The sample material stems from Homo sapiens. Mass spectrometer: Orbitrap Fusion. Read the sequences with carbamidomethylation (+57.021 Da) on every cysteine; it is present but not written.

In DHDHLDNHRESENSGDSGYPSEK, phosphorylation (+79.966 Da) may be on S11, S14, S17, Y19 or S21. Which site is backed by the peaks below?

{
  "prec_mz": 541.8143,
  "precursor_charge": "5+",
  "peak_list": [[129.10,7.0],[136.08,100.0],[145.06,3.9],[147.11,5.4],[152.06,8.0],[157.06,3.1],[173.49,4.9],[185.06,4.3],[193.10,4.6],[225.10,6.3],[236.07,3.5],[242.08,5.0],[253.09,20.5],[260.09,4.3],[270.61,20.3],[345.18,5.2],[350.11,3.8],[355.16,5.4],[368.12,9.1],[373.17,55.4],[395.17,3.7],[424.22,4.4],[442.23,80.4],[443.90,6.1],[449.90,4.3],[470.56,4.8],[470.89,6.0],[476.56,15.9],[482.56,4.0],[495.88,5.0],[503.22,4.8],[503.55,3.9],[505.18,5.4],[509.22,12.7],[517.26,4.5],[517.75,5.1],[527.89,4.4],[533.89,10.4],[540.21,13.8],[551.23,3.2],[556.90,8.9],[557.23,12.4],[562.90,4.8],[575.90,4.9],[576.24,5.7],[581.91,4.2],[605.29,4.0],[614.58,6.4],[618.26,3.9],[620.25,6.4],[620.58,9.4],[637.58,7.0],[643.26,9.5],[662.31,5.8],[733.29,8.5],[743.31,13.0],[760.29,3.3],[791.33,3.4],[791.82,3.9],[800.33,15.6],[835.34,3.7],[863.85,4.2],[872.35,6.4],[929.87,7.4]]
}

Site = S21; peptide = DHDHLDNHRESENSGDSGYPS[+79.9663]EK. The observation of y4++ at 270.61 and y4 at 540.21 is consistent with S21 and inconsistent with Y19. Take y4++ at 270.61, y4 at 540.21 and y6 at 760.29: this evidence fits S21 and not S17. It is S21, and not S14, that fits y4++ at 270.61, y4 at 540.21 and b15++ at 872.35.

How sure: near certain, 99%
Assigned peaks: {"immonium Y": 136.08, "y4-H3PO4": 442.23, "b2": 253.09, "y4++": 270.61, "b13++": 800.33, "y4": 540.21, "b12++": 743.31, "b13+++": 533.89, "b16+++ iso1": 620.58, "b3": 368.12, "b6": 733.29, "b16++": 929.87, "y1-H2O": 129.10, "b16+++": 620.25, "b15++": 872.35, "a2": 225.10, "y6-H3PO4": 662.31, "y1": 147.11, "b4": 505.18, "y3-H3PO4": 345.18, "b12+++": 495.88, "internal SGD-H2O": 242.08, "b14+++": 562.90, "internal SGD": 260.09, "b15+++": 581.91, "b15-NH3++": 863.85, "y5-H3PO4": 605.29, "internal SG": 145.06, "b5": 618.26, "b13-NH3++": 791.82, "b3-H2O": 350.11, "b13-H2O++": 791.33, "y6": 760.29}